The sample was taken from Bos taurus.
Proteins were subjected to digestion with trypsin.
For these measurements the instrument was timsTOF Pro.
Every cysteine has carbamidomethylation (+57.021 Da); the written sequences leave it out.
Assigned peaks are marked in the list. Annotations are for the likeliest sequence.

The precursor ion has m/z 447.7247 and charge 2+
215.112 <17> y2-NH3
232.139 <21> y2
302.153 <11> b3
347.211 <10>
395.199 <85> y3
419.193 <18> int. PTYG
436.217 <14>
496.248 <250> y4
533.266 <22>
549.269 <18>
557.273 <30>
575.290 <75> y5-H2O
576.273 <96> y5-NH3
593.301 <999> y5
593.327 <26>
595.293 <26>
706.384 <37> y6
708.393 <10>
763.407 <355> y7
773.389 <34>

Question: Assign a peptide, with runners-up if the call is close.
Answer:
* MGLPTYGR: 99%